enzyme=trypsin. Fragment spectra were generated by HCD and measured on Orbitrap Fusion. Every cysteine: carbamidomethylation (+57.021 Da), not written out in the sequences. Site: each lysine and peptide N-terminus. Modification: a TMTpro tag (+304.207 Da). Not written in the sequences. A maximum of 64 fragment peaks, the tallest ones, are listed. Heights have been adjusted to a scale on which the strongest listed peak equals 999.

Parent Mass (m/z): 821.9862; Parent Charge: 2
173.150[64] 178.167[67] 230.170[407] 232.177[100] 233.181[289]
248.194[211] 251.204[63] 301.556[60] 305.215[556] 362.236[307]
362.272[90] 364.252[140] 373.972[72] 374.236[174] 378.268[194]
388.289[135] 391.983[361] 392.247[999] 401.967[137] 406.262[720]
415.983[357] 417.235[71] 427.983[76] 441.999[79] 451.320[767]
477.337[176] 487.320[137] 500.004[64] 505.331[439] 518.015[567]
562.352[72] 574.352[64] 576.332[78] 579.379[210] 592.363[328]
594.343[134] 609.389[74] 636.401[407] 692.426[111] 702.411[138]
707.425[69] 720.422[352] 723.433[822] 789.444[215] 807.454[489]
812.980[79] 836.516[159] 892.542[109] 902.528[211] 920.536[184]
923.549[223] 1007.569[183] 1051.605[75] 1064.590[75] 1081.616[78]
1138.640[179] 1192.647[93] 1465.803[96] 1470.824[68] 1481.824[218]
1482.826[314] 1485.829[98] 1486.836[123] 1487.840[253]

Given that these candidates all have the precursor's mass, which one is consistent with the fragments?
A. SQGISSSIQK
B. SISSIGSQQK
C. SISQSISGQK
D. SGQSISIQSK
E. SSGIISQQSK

Answer: C (SISQSISGQK). Tally of matched b and y ions: 5 for A, 10 for B, 17 for C, 3 for D and 3 for E.

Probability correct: 99%
Assignments: y(1) 451.320 | y(2) 579.379 | y(3) 636.401 | y(4) 723.433 | y(5) 836.516 | y(6) 923.549 | y(7) 1051.605 | y(8) 1138.640 | b(1) 392.247 | b(2) 505.331 | b(3) 592.363 | b(4) 720.422 | b(5) 807.454 | b(6) 920.536 | b(7) 1007.569 | b(8) 1064.590 | b(9) 1192.647 | y(2)-NH3 562.352 | b(2)-H2O 487.320 | b(3)-H2O 574.352 | b(4)-H2O 702.411 | b(5)-H2O 789.444 | b(6)-H2O 902.528 | a(1) 364.252 | a(2) 477.337 | a(4) 692.426 | a(6) 892.542 | precursor-H2O²⁺ 812.980 | intact tag 305.215